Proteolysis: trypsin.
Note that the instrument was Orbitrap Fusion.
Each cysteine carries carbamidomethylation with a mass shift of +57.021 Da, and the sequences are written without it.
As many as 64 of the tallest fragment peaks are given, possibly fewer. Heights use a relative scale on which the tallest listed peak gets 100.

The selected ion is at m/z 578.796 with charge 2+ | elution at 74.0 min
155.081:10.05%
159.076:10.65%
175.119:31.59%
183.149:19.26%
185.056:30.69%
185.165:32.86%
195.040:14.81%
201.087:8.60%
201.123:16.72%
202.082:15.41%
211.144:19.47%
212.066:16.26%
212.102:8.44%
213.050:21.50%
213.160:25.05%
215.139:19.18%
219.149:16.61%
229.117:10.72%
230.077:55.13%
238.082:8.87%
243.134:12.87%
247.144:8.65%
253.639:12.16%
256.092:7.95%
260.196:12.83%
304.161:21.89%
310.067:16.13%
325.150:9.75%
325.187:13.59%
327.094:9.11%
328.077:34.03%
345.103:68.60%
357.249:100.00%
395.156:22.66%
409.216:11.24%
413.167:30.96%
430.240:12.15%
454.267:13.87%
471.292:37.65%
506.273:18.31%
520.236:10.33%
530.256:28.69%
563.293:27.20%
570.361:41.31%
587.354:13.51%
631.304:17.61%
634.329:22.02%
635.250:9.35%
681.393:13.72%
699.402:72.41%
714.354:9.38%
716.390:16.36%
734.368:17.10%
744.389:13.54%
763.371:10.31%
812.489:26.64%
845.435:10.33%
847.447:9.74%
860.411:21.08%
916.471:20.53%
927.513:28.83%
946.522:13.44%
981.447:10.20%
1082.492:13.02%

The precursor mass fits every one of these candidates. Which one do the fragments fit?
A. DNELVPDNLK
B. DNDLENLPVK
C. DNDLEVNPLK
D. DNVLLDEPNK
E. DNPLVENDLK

Answer: C
Per candidate, the matched b and y ions number 3 for A, 6 for B, 9 for C, 2 for D and 3 for E.

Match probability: 99%
Annotation:
260.196: y2 +LK
357.249: y3 +P
471.292: y4 +N
570.361: y5 +V
699.402: y6 +E
812.489: y7 +L
927.513: y8 +D
230.077: b2 +DN
345.103: b3 +D
454.267: y4-NH3
681.393: y6-H2O
212.066: b2-H2O
213.050: b2-NH3
327.094: b3-H2O
328.077: b3-NH3
202.082: a2
183.149: int(PL-CO)
201.123: int(DL-CO)
211.144: int(PL)
212.102: int(NP)
215.139: int(LE-CO)
229.117: int(DL)
243.134: int(LE)
325.187: int(NPL)
Probable co-eluting peptide: TGDEIHTSMEAGPFSR (3+), giving b2 159.076, y1 175.119, y3 409.216, y4 506.273, y5 563.293, y6 634.329, y7 763.371, y9 981.447, y10 1082.492